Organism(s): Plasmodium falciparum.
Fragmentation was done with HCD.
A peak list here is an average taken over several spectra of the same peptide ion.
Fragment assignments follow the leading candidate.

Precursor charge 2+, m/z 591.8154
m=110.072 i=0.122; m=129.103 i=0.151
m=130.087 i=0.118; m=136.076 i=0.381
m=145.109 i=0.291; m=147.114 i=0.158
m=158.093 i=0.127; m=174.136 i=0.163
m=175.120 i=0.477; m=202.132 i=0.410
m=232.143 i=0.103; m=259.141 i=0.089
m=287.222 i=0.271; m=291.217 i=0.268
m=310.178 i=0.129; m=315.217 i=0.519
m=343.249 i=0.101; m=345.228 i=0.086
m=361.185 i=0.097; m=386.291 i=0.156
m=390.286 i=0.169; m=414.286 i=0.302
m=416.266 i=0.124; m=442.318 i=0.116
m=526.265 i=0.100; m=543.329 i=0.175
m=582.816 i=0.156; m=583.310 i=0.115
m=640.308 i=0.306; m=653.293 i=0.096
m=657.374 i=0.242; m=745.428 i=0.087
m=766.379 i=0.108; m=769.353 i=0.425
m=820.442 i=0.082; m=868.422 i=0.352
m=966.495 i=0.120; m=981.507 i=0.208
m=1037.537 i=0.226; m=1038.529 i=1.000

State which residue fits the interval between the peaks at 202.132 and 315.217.
Peak-to-peak difference 113.085; matches leucine or isoleucine (L/I), residue mass 113.084.

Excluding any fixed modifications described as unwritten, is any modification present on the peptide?
The answer is yes: an iTRAQ 4-plex tag on the N-terminus.

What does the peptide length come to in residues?
Peptide length = 9 residues.

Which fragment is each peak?
- 175.120: y1+
- 526.265: y4+
- 640.308: y5+
- 769.353: y6+
- 868.422: y7+
- 981.507: y8+
- 202.132: b1+
- 315.217: b2+
- 414.286: b3+
- 543.329: b4+
- 657.374: b5+
- 820.442: b6+
- 158.093: y1-NH3+
- 259.141: y2-NH3+
- 174.136: a1+
- 287.222: a2+
- 386.291: a3+
- 582.816: precursor-H2O++
- 583.310: precursor-NH3++
- 136.076: Imm-Y
- 145.109: intact tag

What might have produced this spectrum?
[iTRAQ4plex]-GLVENYSTR [0.99]

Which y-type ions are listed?
y1, y4, y5, y6, y7 and y8.